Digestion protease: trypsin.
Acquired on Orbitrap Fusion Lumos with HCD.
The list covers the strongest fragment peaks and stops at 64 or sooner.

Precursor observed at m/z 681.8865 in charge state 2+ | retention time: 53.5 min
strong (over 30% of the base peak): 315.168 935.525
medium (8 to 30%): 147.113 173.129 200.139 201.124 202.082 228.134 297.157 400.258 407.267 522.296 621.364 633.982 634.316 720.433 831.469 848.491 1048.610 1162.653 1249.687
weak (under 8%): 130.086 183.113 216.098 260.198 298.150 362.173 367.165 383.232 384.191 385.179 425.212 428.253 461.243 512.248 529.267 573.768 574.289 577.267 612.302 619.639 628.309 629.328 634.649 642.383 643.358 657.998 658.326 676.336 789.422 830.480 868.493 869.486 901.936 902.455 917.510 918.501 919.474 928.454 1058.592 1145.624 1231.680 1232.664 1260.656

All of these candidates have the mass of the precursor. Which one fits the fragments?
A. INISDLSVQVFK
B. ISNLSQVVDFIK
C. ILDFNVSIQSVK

Choice B (ISNLSQVVDFIK). Matched b and y ions: 5 for A, 14 for B and 3 for C.

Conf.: 0.99
Fragment ions: 130.086 -> y1-NH3; 147.113 -> y1; 173.129 -> a2; 183.113 -> b2-H2O; 200.139 -> int NL-CO; 201.124 -> b2; 202.082 -> int SN; 216.098 -> int SQ; 228.134 -> int NL; 260.198 -> y2; 297.157 -> b3-H2O; 315.168 -> b3; 362.173 -> int VDF; 400.258 -> a4; 407.267 -> y3; 428.253 -> b4; 461.243 -> int VVDF; 522.296 -> y4; 621.364 -> y5; 720.433 -> y6; 830.480 -> y7-H2O; 831.469 -> y7-NH3; 848.491 -> y7; 917.510 -> y8-H2O; 918.501 -> y8-NH3; 935.525 -> y8; 1048.610 -> y9; 1145.624 -> y10-NH3; 1162.653 -> y10; 1231.680 -> y11-H2O; 1232.664 -> y11-NH3; 1249.687 -> y11